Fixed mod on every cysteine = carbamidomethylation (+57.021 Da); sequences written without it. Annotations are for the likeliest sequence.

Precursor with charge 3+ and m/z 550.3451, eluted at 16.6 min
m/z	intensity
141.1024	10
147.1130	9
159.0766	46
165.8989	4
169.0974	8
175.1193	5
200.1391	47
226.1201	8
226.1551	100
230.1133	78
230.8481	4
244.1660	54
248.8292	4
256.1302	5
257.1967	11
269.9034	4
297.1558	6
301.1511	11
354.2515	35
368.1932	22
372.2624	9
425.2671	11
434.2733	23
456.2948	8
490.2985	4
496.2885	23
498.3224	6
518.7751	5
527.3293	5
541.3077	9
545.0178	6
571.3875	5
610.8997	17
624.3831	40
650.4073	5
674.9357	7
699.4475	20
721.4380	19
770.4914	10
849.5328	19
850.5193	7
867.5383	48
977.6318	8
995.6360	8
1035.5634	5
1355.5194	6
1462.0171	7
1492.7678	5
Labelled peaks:
147.1130  y1 +K
244.1660  y2 +P
372.2624  y3 +K
571.3875  y5 +AK
699.4475  y7 +GA
770.4914  y8 +A
867.5383  y9 +P
434.2733  y9 2+
995.6360  y10 +K
498.3224  y10 2+
610.8997  y12 2+ +PK
674.9357  y13 2+ +K
159.0766  b2 +TG
230.1133  b3 +A
301.1511  b4 +A
226.1551  y2-H2O
354.2515  y3-H2O
850.5193  y9-NH3
141.1024  int(PA-CO)
169.0974  int(PA)
200.1391  int(AK)
226.1201  int(PAG)
257.1967  int(KK)
297.1558  int(PAGA)
368.1932  int(PAGAA)
496.2885  int(PAGAAK)
Peptide call: TGAAKPKKPAGAAKKPK
Estimated confidence: almost certain, 99%
Molecular formula: C74H133N23O19; Calculated mass: 1648.0148 Da; Precursor error: -0.8 ppm; Share of listed intensity explained: 77%; Backbone bonds with an ion: 12 of 16; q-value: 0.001; Species: Equus caballus

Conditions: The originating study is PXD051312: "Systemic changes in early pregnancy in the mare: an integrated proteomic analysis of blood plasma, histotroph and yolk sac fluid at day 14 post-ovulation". Sample origin: Equus caballus. Protease: trypsin. Which fragmentation method? HCD.